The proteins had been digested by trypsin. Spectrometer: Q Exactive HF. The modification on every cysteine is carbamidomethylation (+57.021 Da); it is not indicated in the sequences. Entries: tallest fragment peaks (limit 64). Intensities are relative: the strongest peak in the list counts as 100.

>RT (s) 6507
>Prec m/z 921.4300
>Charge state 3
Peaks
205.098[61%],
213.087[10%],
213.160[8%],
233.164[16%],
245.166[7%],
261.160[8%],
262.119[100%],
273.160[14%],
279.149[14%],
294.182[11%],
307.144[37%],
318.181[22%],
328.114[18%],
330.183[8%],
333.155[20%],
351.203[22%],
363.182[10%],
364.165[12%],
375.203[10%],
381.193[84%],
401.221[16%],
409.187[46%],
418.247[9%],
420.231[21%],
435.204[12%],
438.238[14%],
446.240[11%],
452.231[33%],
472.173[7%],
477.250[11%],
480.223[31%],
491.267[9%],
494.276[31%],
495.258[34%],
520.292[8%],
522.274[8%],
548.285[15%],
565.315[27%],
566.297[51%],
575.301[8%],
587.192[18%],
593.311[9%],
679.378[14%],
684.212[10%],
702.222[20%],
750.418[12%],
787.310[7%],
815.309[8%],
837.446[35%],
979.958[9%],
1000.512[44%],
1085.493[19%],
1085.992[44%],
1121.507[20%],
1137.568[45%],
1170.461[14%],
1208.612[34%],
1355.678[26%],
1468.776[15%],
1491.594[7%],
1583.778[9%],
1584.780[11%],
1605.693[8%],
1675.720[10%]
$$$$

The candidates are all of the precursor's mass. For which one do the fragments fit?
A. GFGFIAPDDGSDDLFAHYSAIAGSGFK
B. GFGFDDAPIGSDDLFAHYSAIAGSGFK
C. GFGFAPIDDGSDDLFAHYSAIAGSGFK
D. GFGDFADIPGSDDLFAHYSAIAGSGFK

A

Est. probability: 99%
Identified fragments: b3 at 262.119 | a4 at 381.193 | b2 at 205.098 | y6 at 566.297 | b4 at 409.187 | y11 at 1137.568 | y21++ 13C at 1085.992 | y10 at 1000.512 | y9 at 837.446 | y5 at 495.258 | y12 at 1208.612 | a5 at 494.276 | a6 at 565.315 | y13 at 1355.678 | int(GFI) at 318.181 | y3 at 351.203 | y4-H2O at 420.231 | y21++ at 1085.493 | int(PDDGSD) at 587.192 | int(PDD) at 328.114 | int(FI-CO) at 233.164 | y6-H2O at 548.285 | y14 at 1468.776 | y7 at 679.378 | y4 at 438.238 | y8 at 750.418 | y5-H2O at 477.250 | y2 at 294.182 | y15 13C at 1584.780 | int(PD) at 213.087 | b6 at 593.311 | y15 at 1583.778 | b5 at 522.274 | int(FI) at 261.160 | b6-H2O at 575.301